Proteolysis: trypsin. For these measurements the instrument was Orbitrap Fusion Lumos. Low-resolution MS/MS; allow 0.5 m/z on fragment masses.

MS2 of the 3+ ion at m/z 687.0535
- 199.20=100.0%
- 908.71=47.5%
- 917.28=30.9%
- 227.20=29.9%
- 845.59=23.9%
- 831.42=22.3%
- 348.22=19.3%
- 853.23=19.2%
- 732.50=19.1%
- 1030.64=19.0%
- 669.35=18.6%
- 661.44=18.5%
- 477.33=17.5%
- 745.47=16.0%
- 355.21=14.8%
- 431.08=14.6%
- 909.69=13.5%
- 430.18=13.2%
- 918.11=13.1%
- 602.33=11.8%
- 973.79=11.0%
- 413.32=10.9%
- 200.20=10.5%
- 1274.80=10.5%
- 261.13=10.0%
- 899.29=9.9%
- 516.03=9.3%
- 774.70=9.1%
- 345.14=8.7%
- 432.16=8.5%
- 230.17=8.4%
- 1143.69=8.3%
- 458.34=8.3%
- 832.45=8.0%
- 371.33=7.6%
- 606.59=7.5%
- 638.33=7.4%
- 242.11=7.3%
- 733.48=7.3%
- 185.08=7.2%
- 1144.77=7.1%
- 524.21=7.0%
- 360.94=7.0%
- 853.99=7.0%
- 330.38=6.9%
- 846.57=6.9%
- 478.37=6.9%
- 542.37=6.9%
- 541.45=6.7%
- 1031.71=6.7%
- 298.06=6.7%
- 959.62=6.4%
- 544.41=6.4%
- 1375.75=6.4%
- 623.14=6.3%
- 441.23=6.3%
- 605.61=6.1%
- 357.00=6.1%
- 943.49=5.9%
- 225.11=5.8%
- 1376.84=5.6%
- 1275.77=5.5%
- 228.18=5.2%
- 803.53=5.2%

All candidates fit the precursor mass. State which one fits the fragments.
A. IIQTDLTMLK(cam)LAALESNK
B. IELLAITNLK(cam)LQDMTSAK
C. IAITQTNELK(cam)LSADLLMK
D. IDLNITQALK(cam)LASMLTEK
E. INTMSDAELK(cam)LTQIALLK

A, which is IIQTDLTMLK(cam)LAALESNK.

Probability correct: 90%
Peak identities:
261.13  y2 +NK
348.22  y3 +S
477.33  y4 +E
661.44  y6 +AL
732.50  y7 +A
845.59  y8 +L
1030.64  y9 +K(cam)
516.03  y9++
1143.69  y10 +L
1274.80  y11 +M
1375.75  y12 +T
853.23  y15++ +TDL
917.28  y16++ +Q
973.79  y17++ +I
227.20  b2 +II
355.21  b3 +Q
199.20  a2
478.37  y4 13C
733.48  y7 13C
846.57  y8 13C
1031.71  y9 13C
1144.77  y10 13C
1275.77  y11 13C
1376.84  y12 13C